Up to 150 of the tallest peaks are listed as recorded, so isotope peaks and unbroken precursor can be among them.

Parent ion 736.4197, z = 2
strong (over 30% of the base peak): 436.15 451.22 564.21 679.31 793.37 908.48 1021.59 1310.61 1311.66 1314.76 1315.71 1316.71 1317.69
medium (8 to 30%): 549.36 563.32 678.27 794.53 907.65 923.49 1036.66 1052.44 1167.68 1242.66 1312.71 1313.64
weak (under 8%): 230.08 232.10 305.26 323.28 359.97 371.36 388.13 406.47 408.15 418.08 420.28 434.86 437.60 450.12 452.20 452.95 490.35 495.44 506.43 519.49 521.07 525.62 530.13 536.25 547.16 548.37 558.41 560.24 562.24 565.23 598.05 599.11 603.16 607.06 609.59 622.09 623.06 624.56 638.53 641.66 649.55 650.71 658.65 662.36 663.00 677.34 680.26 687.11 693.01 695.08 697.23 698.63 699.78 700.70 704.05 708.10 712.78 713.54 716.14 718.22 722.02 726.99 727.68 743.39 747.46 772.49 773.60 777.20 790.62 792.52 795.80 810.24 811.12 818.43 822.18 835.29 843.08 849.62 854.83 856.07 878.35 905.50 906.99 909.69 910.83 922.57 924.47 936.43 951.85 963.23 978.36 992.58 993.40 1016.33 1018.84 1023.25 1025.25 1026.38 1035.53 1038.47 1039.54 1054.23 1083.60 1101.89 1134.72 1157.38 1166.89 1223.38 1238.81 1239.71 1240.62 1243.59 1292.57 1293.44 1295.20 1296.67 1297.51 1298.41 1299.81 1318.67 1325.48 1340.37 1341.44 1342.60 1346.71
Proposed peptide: [iTRAQ8plex]-MLEDDIK[iTRAQ8plex] (0.98)
Precursor mass error: +2.4 ppm
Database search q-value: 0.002
Precursor neutral mass: 1470.825 Da
Order not fixed by the main ion series: none
Peak labels: 408.15 a1; 436.15 b1; 451.22 y1; 452.20 y1 iso1; 549.36 b2; 564.21 y2; 565.23 y2 iso1; 662.36 y3-17; 678.27 b3; 679.31 y3; 680.26 y3 iso1; 793.37 b4; 905.50 y5-18; 908.48 b5; 923.49 y5; 924.47 y5 iso1; 1021.59 b6; 1036.66 y6

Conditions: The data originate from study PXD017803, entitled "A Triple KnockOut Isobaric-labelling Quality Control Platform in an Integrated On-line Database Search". Source species: Saccharomyces cerevisiae. The proteins had been digested by trypsin. The data were collected using CID fragmentation. Fragment tolerance: 0.5 m/z.